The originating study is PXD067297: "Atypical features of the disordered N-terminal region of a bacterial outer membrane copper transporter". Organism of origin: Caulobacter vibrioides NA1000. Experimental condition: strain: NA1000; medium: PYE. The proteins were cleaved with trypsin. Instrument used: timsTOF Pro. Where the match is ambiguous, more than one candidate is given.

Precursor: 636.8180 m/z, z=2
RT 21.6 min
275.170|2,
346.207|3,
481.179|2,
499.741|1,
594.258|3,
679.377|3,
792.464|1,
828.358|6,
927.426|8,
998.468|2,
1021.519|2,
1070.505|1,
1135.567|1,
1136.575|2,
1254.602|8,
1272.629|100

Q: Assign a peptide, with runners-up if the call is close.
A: HNDNIYAVAAGK (0.99)

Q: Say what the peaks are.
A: 275.17 y3; 346.21 y4; 679.38 y7; 792.46 y8; 1021.52 y10; 1135.57 y11; 481.18 b4; 594.26 b5; 828.36 b7; 927.43 b8; 998.47 b9; 499.74 b9++; 1272.63 parent

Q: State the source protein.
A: Beta-barrel porin type 2 (CCNA_00162, A0A0H3C3X1), residues 68 to 79.

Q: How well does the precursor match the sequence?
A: The error is -3.5 ppm relative to the theoretical m/z of 636.8202.

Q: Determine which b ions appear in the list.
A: b4, b5, b7, b8 and b9.

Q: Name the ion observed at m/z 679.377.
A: Peak m/z 679.377 -> y7: the last 7 residues (YAVAAGK), charge 1+.